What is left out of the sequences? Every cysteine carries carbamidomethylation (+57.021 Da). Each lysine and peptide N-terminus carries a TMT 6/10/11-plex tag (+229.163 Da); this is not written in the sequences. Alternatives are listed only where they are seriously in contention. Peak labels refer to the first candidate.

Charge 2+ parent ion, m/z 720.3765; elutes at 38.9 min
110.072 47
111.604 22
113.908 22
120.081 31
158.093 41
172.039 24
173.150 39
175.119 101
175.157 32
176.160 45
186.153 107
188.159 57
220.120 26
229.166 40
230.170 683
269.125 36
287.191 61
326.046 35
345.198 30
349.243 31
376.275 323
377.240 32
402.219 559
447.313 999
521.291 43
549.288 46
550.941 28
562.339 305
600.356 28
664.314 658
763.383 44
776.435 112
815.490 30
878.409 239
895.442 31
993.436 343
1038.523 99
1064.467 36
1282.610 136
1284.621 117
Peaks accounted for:
376.275 y1
447.313 y2
562.339 y3
776.435 y5
1038.523 y7
287.191 b1
402.219 b2
549.288 b3
664.314 b4
763.383 b5
878.409 b6
993.436 b7
1064.467 b8
521.291 a3
120.081 imm. F
230.170 whole tag
Likeliest peptide: GDFDVDDAK
Confidence in the match: 0.99
Other possibilities: none in contention
Mods: only the fixed ones | Theoretical neutral mass: 1438.7346 Da | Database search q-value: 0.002 | From protein: Aspartyl/asparaginyl beta-hydroxylase (Asph, Q8BSY0) | Specificity: one end was not made by the enzyme | Residues whose order the peaks leave open: none

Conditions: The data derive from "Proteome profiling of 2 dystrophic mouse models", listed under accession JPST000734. This sample is of Mus musculus origin. Conditions of this sample: strain: C57BL/6 background; material: tibialis anterior muscle; health: mixed: healthy and Duchenne muscular dystrophy models; time: 16 weeks of age; multiplexed genotypes: wild type, mdx, mdx52 (3 mice each); fraction: IEF fraction 06. Digestion enzyme: trypsin. Peptides were fragmented with HCD and the spectra were recorded on Q Exactive.